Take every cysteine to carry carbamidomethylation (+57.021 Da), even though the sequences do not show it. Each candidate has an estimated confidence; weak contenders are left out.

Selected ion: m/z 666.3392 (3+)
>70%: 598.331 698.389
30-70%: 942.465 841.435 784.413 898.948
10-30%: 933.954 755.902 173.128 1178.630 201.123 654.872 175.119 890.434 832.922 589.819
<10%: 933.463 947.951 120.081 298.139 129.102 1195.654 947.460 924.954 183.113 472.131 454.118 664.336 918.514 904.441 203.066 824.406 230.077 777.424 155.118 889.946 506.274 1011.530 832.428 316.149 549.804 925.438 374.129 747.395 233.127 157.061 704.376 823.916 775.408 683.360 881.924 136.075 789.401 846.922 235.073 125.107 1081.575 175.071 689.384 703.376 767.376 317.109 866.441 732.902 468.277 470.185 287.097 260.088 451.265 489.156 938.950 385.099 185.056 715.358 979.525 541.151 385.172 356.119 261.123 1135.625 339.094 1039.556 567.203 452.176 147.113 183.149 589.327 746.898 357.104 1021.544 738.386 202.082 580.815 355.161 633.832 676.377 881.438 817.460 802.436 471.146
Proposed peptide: LSDNGDSIPYTINRYLR
Reliability: 99%
Alternative assignments: nothing close
Formula: C87H137N25O29; Theoretical neutral mass: 1996.0014 Da; Precursor mass error: -2.8 ppm; Neutral mass: 1995.996 Da; Residues whose order the peaks leave open: T11-R14, Y15-L16
Ions assigned:
598.33	y(9)^2
698.39	y(11)^2
942.47	y(16)^2
841.44	y(14)^2
784.41	y(13)^2
898.95	y(15)^2
933.95	y(16)-NH3^2
755.90	y(12)^2
173.13	a(2)
1178.63	y(9)-NH3
201.12	b(2)
654.87	y(10)^2
175.12	y(1)
890.43	y(15)-NH3^2
832.92	y(14)-NH3^2
589.82	y(9)-NH3^2
933.46	y(16)-H2O^2
298.14	b(3)-H2O
1195.65	y(9)
183.11	b(2)-H2O
918.51	y(7)-NH3
203.07	internal-SD
230.08	internal-DN
889.95	y(15)-H2O^2
832.43	y(14)-H2O^2
316.15	b(3)
549.80	y(8)^2
374.13	internal-SDNG
747.40	y(12)-NH3^2
233.13	internal-PY-CO
704.38	y(5)-NH3
775.41	y(13)-H2O^2
136.08	Y immonium
1081.58	y(8)-NH3
175.07	internal-SD-CO
689.38	y(11)-H2O^2
317.11	internal-SDN
468.28	y(7)^2
470.19	b(5)-NH3
287.10	internal-DNG
260.09	internal-GDS
451.27	y(3)
185.06	internal-SD-H2O
261.12	internal-PY
589.33	y(9)-H2O^2
746.90	y(12)-H2O^2
202.08	internal-DN-CO
817.46	y(6)-NH3

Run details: Recorded for this sample: run type: standard. MS/MS fragmentation: HCD. Sample: chemically synthesised peptides.